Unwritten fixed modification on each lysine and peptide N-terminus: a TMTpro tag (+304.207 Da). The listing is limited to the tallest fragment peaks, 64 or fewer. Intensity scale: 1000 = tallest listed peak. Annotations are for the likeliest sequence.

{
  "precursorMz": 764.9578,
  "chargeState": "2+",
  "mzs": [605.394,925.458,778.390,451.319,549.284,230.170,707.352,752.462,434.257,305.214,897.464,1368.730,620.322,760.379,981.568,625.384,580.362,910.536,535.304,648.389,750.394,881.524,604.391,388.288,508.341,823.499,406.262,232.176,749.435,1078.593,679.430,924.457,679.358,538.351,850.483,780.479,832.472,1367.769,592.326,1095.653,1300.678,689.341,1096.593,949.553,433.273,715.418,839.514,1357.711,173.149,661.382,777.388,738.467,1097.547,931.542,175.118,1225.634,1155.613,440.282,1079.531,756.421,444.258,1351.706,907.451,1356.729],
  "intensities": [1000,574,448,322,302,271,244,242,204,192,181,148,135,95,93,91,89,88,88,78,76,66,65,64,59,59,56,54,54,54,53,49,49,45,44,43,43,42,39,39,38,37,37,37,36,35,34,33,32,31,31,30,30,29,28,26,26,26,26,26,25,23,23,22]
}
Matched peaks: 451.32: y1 +K, 580.36: y2 +E, 679.43: y3 +V, 780.48: y4 +T, 881.52: y5 +T, 1095.65: y7 +TI, 434.26: b1 +E, 535.30: b2 +T, 648.39: b3 +I, 749.44: b4 +T, 850.48: b5 +T, 949.55: b6 +V, 1078.59: b7 +E, 832.47: b5-18, 931.54: b6-18, 406.26: a1, 305.21: cleaved tag
Sequences that fit:
1. ETITTVEK, 0.99
Calculated mass: 1527.9005 Da | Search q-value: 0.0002 | Protein: Testis-specific gene 10 protein (Tsga10, Q6NY15) | Species: Mus musculus

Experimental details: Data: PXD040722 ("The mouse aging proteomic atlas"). Sampled organism(s): Mus musculus. Cleaved with trypsin. Acquisition was done on Orbitrap Fusion Lumos.